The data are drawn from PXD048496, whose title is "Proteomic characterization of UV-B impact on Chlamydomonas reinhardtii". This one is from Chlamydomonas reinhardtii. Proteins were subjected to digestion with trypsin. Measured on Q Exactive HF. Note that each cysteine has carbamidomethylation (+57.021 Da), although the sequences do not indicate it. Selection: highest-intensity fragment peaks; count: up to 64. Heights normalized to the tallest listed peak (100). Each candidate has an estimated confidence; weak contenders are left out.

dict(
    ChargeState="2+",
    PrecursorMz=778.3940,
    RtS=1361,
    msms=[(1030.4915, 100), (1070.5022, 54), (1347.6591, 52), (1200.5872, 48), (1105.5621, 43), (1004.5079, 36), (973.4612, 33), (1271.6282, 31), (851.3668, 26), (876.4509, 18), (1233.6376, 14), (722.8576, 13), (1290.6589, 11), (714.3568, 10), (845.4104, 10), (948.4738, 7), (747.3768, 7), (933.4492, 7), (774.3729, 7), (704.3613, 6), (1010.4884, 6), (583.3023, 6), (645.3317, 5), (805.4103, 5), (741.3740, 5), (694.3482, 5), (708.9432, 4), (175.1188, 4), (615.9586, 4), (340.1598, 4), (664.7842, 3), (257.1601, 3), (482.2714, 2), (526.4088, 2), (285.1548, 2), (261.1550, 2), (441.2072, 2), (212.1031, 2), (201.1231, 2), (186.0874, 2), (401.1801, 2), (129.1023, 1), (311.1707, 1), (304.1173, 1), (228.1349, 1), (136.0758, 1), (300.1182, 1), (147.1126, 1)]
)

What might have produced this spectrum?
1) AGGVAGLGGAAEAGAEAAR | firm, 99%

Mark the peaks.
1030.49: y12, 1200.59: y14, 973.46: y11, 1271.63: y15, 714.36: y17^2+, 845.41: y9, 774.37: y8, 645.33: y7, 175.12: y1, 257.16: a4, 285.15: b4, 186.09: b3, 228.13: GVA internal

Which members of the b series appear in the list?
b3 and b4.

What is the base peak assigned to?
At m/z 1030.4915 the ion is y12, which denotes the last 12 residues (GGAAEAGAEAAR), charge 1+.

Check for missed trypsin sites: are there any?
Missed cleavages: none.